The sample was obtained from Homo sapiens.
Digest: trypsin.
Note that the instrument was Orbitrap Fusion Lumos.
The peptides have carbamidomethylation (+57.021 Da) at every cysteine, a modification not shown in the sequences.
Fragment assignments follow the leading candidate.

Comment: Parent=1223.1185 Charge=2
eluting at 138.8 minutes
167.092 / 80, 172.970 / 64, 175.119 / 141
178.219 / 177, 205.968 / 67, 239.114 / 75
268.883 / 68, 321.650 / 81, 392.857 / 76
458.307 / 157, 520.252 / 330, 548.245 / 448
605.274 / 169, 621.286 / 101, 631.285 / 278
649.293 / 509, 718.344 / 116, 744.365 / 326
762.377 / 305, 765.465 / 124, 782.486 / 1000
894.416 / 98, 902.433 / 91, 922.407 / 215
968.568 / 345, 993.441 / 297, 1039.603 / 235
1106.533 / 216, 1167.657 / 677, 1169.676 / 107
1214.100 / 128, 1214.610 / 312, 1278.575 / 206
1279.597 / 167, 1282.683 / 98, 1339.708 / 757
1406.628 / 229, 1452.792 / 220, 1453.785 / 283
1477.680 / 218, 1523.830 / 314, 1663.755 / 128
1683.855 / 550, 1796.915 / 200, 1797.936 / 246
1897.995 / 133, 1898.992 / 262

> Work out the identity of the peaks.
{"175.12": "y1 +R", "458.31": "y4 +GLI", "782.49": "y7 +PVQ", "968.57": "y8 +W", "1039.60": "y9 +A", "1167.66": "y11 +GA", "1282.68": "y12 +D", "1339.71": "y13 +G", "1452.79": "y14 +L", "1523.83": "y15 +A", "1683.86": "y16 +C", "1898.00": "y18 +TI", "548.25": "b5", "649.29": "b6 +T", "762.38": "b7 +I", "922.41": "b8 +C", "993.44": "b9 +A", "1106.53": "b10 +L", "1278.58": "b12 +GD", "1406.63": "b14 +GA", "1477.68": "b15 +A", "1663.76": "b16 +W", "765.47": "y7-17", "631.29": "b6-18", "744.37": "b7-18", "520.25": "a5", "894.42": "a8", "1214.61": "precursor-17^2+", "239.11": "internal-HT", "1453.79": "y14 M+1", "1898.99": "y18 M+1"}

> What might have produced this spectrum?
(pyro)-QIEGHTICALGDGAAWPVQGLIR, probability 99%

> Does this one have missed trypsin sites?
None present.